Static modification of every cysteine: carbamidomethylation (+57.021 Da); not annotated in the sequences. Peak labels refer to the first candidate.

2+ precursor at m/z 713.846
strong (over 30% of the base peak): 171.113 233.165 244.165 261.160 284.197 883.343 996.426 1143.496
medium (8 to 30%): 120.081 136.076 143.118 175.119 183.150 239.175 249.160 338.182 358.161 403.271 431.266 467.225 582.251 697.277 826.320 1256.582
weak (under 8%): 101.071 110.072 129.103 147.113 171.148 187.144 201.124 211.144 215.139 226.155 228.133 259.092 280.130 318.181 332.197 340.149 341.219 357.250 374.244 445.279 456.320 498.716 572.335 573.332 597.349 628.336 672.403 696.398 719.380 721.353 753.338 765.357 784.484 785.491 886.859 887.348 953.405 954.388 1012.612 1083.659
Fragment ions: 175.12 (y1), 338.18 (y2), 467.23 (y3), 582.25 (y4), 697.28 (y5), 826.32 (y6), 883.34 (y7), 996.43 (y8), 498.72 (y8++), 1143.50 (y9), 1256.58 (y10), 171.11 (b2), 284.20 (b3), 431.27 (b4), 143.12 (a2), 403.27 (a4), 233.17 (int. IF-CO), 261.16 (int. IF), 318.18 (int. FLG), 374.24 (int. IFL), 120.08 (F immonium), 136.08 (Y immonium)
Candidate peptides:
- AVIFLGEDDEYR - 99%
Theoretical neutral mass: 1425.6776 Da; Share of listed intensity explained: 70%; Backbone bonds with an ion: 10 of 11; Protein match: Uncharacterized protein (PSYICH_LOCUS10808, A0A9P0GJ84); Protein positions: 121-132; Observed mass: 1425.677 Da; Stretches of unproven order: A1-V2

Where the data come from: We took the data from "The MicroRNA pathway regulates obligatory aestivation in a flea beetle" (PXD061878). Material from Psylliodes chrysocephalus was analysed. Recorded for this sample: material: whole body, adult females (pool of 4). The proteins had been digested by trypsin. Run on Q Exactive, fragmented with HCD.